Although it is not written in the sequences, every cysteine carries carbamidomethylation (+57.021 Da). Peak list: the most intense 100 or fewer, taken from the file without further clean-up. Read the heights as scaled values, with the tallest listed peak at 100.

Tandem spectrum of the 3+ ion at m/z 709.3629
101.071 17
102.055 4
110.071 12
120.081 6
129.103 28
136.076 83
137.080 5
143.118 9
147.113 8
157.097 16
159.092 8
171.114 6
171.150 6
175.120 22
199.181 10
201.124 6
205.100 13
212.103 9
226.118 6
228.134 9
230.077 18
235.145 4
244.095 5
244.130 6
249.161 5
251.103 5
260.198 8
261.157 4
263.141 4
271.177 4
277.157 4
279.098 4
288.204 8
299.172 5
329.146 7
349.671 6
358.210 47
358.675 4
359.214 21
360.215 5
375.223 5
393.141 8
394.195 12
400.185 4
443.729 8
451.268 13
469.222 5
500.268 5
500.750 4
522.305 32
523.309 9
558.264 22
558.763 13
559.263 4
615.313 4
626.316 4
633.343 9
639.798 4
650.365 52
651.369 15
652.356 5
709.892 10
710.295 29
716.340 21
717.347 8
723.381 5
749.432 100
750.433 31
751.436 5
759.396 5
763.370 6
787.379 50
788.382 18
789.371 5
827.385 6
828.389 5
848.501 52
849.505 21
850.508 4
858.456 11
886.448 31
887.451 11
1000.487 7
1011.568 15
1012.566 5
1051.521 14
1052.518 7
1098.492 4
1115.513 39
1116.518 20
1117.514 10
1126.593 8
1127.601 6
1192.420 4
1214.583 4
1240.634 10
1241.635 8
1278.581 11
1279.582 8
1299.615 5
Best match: RPVM(ox)SEAVNDYVVQAYIR
ID confidence: 99%
Modified residues: oxidation on M4
Mass error: +2.0 ppm
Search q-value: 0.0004
Neutral mass: 2125.067 Da
Peak annotations: 749.432: y6; 136.076: imm(Y); 650.365: y5; 848.501: y7; 787.379: b7; 1115.513: b10; 522.305: y4; 750.433: y6 isotope; 886.448: b8; 175.120: y1; 558.264: b10++; 849.505: y7 isotope; 716.340: b6; 1116.518: b10 isotope; 230.077: int. ND; 788.382: b7 isotope; 101.071: imm(Q); 651.369: y5 isotope; 1011.568: y8; 1051.521: b10-CH4SO; 451.268: y3; 558.763: b10++ isotope; 394.195: b7++; 1278.581: b11; 858.456: a8; 887.451: b8 isotope; 1240.634: y10; 1117.514: b10 2nd isotope; 143.118: int. AV-CO; 523.309: y4 isotope; 633.343: y5-NH3; 228.134: int. VQ; 443.729: b8++; 1241.635: y10 isotope; 1279.582: b11 isotope; 288.204: y2; 1126.593: y9; 717.347: b6 isotope; 393.141: int. NDY; 1052.518: b10-CH4SO isotope; 329.146: int. VND; 1000.487: b9; 171.114: int. AV; 1127.601: y9 isotope; 349.671: b6-H2O++; 375.223: y6++; 500.268: b4; 251.103: int. DY-CO; 1012.566: y8 isotope; 137.080: imm(Y) isotope; 249.161: int. YI-CO; 299.172: int. VQA; 751.436: y6 2nd isotope; 723.381: b7-CH4SO; 639.798: b11++; 102.055: imm(E); 1098.492: b10-NH3; 1214.583: b11-CH4SO; 358.675: b6++; 850.508: y7 2nd isotope; 279.098: int. DY; 277.157: int. YI; 559.263: b10++ 2nd isotope; 271.177: y2-NH3; 235.145: int. YV-CO; 400.185: int. AVND; 263.141: int. YV; 500.750: b9++

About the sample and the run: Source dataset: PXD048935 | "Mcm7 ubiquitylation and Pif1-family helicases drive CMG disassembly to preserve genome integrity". The sample comes from Saccharomyces cerevisiae. Conditions of this sample: strain: W303 background; material: cell extract immunoprecipitate; time: mid S-phase; extract: IgG immunoprecipitation, gel lane cut into 40 slices. Proteins were subjected to digestion with trypsin. The instrument was Orbitrap Exploris 480.